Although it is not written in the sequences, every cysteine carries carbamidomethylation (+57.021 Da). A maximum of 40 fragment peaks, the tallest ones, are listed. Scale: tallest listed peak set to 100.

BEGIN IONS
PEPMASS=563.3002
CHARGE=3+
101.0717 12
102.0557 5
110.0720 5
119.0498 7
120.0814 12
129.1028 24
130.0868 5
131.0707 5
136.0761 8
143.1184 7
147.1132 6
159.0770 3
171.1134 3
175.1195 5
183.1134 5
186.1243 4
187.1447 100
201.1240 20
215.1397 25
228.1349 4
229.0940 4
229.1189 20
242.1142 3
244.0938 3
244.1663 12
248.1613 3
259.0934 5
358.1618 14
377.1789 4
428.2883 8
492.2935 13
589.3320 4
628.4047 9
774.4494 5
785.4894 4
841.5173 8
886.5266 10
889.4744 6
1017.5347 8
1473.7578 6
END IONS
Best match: TIVEEVQDGKVIS(fo)SR, 0.45; TIVEEVQDGKVISS(fo)R, 0.45
Matched peaks for the first candidate: y1 at 175.1195; y3 at 377.1789; y5 at 589.3320; y7 at 774.4494; y8 at 889.4744; y9 at 1017.5347; y13 at 1473.7578; b2 at 215.1397; a2 at 187.1447; VEE internal at 358.1618; Q immonium at 101.0717; E immonium at 102.0557

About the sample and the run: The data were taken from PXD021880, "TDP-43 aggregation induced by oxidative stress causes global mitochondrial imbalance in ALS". Sampled organism(s): Mus musculus. Protease: trypsin. Which instrument? Q Exactive HF. The software merged each recognised isotope cluster into one peak at charge 1.